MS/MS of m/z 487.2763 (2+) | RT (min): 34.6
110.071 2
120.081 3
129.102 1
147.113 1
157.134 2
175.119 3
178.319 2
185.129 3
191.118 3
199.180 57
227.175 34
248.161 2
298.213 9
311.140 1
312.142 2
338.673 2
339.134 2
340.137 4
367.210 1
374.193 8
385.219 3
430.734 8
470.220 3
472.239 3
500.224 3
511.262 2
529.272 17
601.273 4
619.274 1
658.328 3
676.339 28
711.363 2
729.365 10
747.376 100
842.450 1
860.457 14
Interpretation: LLAFGSHTK
Confidence in the match: 0.99
Formula: C45H72N12O12
Mass error: -1.3 ppm
Matched intensity: 91%
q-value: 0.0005
Observed mass: 972.538 Da
Order not shown by the fragments: G5-S6
Annotation:
110.071 2 Imm-H
120.081 3 Imm-F
129.102 1 y1-H2O
147.113 1 y1
157.134 2 int. LA-CO
175.119 3 ?
178.319 2 ?
185.129 3 int. LA
191.118 3 ?
199.180 57 a2
227.175 34 b2
248.161 2 y2
298.213 9 b3
311.140 1 ?
312.142 2 ?
338.673 2 y6^2
339.134 2 ?
340.137 4 ?
367.210 1 y3-H2O
374.193 8 y7^2
385.219 3 y3
430.734 8 y8^2
470.220 3 ?
472.239 3 ?
500.224 3 ?
511.262 2 y5-H2O
529.272 17 y5
601.273 4 ?
619.274 1 ?
658.328 3 y6-H2O
676.339 28 y6
711.363 2 ?
729.365 10 y7-H2O
747.376 100 y7
842.450 1 y8-H2O
860.457 14 y8

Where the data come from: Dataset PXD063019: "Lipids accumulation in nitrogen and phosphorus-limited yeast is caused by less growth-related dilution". The study covers Yarrowia lipolytica and Rhodotorula toruloides. Conditions of this sample: strain: IFO0880; material: cells; method: label-free data-dependent acquisition, Orbitrap Fusion Lumos. Proteolytic enzyme: trypsin. Fragmentation type: HCD.